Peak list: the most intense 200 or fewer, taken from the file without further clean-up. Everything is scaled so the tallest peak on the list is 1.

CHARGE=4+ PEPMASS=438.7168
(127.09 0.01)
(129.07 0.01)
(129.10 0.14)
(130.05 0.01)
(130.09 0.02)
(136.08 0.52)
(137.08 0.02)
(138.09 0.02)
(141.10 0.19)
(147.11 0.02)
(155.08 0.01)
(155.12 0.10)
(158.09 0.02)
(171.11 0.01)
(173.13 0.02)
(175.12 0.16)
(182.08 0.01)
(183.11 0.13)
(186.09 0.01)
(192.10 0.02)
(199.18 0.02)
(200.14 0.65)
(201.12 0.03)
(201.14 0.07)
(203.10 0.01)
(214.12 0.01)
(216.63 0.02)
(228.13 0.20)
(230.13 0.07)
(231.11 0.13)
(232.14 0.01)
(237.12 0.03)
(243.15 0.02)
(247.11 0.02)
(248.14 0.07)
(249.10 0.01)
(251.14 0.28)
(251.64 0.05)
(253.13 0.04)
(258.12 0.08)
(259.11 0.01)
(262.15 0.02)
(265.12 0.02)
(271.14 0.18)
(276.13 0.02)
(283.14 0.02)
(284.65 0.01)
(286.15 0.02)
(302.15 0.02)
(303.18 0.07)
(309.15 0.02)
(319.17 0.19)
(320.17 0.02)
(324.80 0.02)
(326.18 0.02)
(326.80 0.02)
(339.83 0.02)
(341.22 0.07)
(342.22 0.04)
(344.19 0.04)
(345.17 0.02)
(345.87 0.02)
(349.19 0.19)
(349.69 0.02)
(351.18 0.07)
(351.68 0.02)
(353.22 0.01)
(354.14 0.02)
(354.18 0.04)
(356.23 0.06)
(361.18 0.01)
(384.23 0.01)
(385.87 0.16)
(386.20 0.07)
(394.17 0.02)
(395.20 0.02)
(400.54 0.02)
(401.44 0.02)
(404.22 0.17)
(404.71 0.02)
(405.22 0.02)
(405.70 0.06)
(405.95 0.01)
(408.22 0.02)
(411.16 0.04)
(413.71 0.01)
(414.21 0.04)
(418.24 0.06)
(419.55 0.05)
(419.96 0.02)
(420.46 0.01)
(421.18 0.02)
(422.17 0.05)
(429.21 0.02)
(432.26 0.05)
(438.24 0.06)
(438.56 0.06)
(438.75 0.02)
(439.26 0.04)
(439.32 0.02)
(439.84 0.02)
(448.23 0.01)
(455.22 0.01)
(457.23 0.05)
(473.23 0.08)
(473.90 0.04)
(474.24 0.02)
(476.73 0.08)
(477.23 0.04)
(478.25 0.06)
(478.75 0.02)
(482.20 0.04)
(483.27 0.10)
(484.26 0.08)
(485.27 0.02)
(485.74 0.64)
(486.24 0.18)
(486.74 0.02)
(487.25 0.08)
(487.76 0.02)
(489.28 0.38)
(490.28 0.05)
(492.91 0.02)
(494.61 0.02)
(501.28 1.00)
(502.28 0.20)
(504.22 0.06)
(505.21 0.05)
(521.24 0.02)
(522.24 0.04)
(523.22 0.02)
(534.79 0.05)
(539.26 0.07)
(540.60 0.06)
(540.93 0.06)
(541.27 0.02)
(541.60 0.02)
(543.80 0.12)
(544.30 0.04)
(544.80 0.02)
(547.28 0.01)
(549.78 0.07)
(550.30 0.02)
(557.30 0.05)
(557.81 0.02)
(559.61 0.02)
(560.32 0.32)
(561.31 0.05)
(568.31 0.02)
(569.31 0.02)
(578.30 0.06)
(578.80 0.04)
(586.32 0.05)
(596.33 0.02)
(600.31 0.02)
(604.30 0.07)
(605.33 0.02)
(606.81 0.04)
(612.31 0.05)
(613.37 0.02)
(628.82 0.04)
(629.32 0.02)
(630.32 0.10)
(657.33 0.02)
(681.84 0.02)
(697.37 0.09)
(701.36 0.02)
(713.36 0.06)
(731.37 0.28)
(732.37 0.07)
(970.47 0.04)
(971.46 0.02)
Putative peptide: QFYTK[GG]GSEHAGIGSR, 99%
Elemental formula: C75H114N24O25
Calculated monoisotopic mass: 1750.8387 Da
Precursor mass error: -0.3 ppm
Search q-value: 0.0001
Protein match: Dicarboxylate carrier UCP2 (Ucp2, P70406)
Position in protein: 105-119
Taxon: Mus musculus
Fragment ions: 136.08 [imm. Y] | 137.08 [imm. Y isotope] | 158.09 [y1-NH3] | 175.12 [y1] | 216.63 [y4++] | 228.13 [int GIG] | 248.14 [a2] | 258.12 [b2-H2O] | 259.11 [b2-NH3] | 262.15 [y2] | 276.13 [b2] | 302.15 [y3-NH3] | 319.17 [y3] | 320.17 [y3 isotope] | 349.19 [y7++] | 349.69 [y7++ isotope] | 354.14 [int SEH] | 404.71 [y8-H2O++] | 411.16 [int GSEH] | 413.71 [y8++] | 421.18 [b3-H2O] | 422.17 [b3-NH3] | 432.26 [y4] | 448.23 [y9-H2O++] | 457.23 [y9++] | 476.73 [y10-H2O++] | 477.23 [y10-H2O++ isotope] | 485.74 [y10++] | 486.24 [y10++ isotope] | 486.74 [y10++ 2nd isotope] | 489.28 [y5] | 490.28 [y5 isotope] | 492.91 [y13+++] | 522.24 [b4-H2O] | 523.22 [b4-NH3] | 560.32 [y6] | 561.31 [y6 isotope] | 606.81 [y11++] | 657.33 [y12++] | 697.37 [y7] | 970.47 [y10]

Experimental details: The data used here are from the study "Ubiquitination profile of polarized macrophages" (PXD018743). The biological source of the sample is Mus musculus. Sample conditions: material: macrophages; treatment: vehicle (PBS); extract: K-ε-GG ubiquitin remnant peptide enrichment. enzyme=trypsin. These are HCD spectra acquired on Q Exactive.